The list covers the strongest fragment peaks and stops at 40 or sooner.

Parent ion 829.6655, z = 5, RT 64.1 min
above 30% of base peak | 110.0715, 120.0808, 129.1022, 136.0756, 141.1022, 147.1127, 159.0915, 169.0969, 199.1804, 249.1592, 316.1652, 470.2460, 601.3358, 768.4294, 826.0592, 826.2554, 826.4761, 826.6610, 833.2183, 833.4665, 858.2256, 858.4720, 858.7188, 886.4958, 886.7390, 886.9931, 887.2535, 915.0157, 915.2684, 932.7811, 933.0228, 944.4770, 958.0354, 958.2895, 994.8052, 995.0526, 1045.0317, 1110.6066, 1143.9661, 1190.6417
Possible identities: {"PAFTALLTTQLQVQREIVNKHNELRKAVSPPASNMLK picked at isotope +1": "55%"}
Observed mass: 4143.291 Da (M+1 peak)
Interpreted peaks:
169.0969  b2
129.1022  y1-H2O
141.1022  a2
120.0808  immonium F
316.1652  b3
147.1127  y1
601.3358  b6
944.4770  y9
826.0592  precursor-NH3^5
1143.9661  y30+++
826.2554  precursor-NH3^5 isotope
110.0715  immonium H

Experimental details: The sample derives from Homo sapiens. The peptide ions were fragmented by HCD.